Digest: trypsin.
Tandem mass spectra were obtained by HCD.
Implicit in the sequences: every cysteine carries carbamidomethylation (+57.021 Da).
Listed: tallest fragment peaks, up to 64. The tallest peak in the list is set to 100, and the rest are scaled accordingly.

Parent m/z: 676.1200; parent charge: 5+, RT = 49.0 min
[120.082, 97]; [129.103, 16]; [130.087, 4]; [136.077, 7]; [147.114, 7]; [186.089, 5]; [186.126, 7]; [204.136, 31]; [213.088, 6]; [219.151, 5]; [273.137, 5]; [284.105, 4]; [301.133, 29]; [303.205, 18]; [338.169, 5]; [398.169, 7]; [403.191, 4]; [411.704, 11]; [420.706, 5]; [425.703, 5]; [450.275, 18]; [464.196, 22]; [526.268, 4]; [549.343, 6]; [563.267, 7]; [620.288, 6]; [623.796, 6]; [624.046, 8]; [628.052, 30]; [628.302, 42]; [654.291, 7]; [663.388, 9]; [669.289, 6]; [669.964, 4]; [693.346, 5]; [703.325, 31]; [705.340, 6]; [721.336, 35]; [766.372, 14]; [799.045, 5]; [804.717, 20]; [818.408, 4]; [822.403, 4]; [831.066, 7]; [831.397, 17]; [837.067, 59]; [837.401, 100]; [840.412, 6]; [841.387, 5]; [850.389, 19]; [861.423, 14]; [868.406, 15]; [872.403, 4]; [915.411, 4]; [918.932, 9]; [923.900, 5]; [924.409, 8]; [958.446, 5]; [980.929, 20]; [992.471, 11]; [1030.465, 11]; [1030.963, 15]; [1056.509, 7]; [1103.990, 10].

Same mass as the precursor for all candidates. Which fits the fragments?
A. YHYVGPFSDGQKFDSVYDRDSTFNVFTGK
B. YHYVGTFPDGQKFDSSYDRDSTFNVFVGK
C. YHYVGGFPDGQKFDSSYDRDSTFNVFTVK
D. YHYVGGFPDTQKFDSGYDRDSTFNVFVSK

B; YHYVGTFPDGQKFDSSYDRDSTFNVFVGK.

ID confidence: secure
Explained peaks: 120.082 = F immonium, 129.103 = y1-H2O, 130.087 = y1-NH3, 136.077 = Y immonium, 147.114 = y1, 186.089 = internal GQ, 186.126 = y2-H2O, 204.136 = y2, 213.088 = internal PD, 273.137 = a2, 301.133 = b2, 303.205 = y3, 398.169 = internal PDGQ, 425.703 = b7-H2O^2, 450.275 = y4, 464.196 = b3, 526.268 = internal PDGQK, 549.343 = y5, 563.267 = b4, 620.288 = b5, 663.388 = y6, 693.346 = a6, 703.325 = b6-H2O, 721.336 = b6, 766.372 = y20^3, 804.717 = y21^3, 837.067 = y22^3, 837.401 = y22^3 13C, 840.412 = a7, 850.389 = b7-H2O, 861.423 = y15^2, 868.406 = b7, 915.411 = b16^2, 918.932 = y16^2, 992.471 = y17^2, 1056.509 = y18^2